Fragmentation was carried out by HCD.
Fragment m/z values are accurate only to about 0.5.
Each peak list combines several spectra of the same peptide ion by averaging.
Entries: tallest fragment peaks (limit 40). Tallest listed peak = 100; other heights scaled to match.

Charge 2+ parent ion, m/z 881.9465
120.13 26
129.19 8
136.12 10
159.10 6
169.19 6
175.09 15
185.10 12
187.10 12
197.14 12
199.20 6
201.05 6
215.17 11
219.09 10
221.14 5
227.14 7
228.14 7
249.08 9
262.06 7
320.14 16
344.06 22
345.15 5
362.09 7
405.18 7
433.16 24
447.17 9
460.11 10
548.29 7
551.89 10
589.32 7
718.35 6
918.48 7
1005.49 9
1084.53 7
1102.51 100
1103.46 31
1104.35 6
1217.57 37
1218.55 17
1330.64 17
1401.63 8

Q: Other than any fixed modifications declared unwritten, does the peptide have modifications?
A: No, none.

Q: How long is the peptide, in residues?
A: Residue count: 16.

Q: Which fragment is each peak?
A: {"y1": 175.09, "y5": 589.32, "y6": 718.35, "y8": 918.48, "y9": 1005.49, "y10": 1102.51, "y10++": 551.89, "y11": 1217.57, "y12": 1330.64, "y13": 1401.63, "b2": 215.17, "b3": 362.09, "b4": 433.16, "y10-H2O": 1084.53, "b2-H2O": 197.14, "b3-H2O": 344.06, "a2": 187.10, "a4": 405.18, "y4 or y8++": 460.11, "F immonium": 120.13, "y10 isotope": 1103.46, "y11 isotope": 1218.55}

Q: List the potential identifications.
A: ITFAIDPSSLEEGLDR
Chance of being right: 99%
Other candidates: nothing close

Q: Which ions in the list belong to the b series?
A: b2, b3 and b4.

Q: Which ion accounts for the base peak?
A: m/z 1102.51 corresponds to y10, i.e. the last 10 residues (PSSLEEGLDR), charge 1+.

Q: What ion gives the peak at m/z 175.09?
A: The peak at m/z 175.09 is the ion y1, which here means the last residue (R), charge 1+.